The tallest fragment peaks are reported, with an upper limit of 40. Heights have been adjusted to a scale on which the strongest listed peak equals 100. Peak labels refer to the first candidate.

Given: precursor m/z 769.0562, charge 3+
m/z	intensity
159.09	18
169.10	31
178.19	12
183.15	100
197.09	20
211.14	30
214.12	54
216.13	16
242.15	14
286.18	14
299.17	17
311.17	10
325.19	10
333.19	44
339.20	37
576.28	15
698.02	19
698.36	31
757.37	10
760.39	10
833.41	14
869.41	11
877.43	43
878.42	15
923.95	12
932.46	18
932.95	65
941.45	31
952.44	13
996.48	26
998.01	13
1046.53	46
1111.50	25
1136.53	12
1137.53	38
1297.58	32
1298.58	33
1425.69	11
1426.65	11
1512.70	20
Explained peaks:
m/z 333.19: y2
m/z 576.28: y4
m/z 833.41: y6
m/z 996.48: y7
m/z 1111.50: y8
m/z 1297.58: y9
m/z 1425.69: y10
m/z 1512.70: y11
m/z 877.43: y14^2
m/z 941.45: y15^2
m/z 998.01: y16^2
m/z 1046.53: y17^2
m/z 698.02: y17^3
m/z 214.12: b2
m/z 311.17: b3
m/z 932.46: y15-18^2
m/z 932.95: y15-17^2
m/z 197.09: b2-17
m/z 183.15: int(PI-28)
m/z 211.14: int(PI)
m/z 216.13: int(SK)
m/z 242.15: int(IQ)
m/z 299.17: int(IQG)
m/z 325.19: int(NPI)
m/z 339.20: int(PIQ)
m/z 159.09: imm W
m/z 698.36: y17^3 M+1
m/z 1298.58: y9 M+1
Proposed sequence: VNPIQGLASKWDYEKNEWK - 99%
Modified residues: none
Chemical formula: C106H157N27O31
Calculated monoisotopic mass: 2304.1539 Da
Precursor error: -3.1 ppm
Matched intensity: 81%
Bond coverage: 12 of 18
From protein: Cytochrome c oxidase subunit 4 isoform 1, mitochondrial (COX4I1, P13073)
Protein's organism: Homo sapiens
Measured neutral mass: 2304.147 Da
Order taken from the database: V1-N2, G6-A8, E14-K15, N16-E17, W18-K19

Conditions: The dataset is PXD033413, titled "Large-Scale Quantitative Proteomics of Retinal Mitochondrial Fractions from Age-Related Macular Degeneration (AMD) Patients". Organism of origin: Homo sapiens. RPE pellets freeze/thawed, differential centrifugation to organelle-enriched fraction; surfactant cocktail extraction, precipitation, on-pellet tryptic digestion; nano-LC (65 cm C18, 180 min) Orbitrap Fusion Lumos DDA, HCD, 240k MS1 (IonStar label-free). Recorded for this sample: material: retinal pigment epithelium, organelle-enriched fraction; clinical group: no AMD (Minnesota Grading System stage 1). The protein sample was treated with trypsin for digestion. Tandem mass spectra were obtained on Orbitrap Fusion Lumos.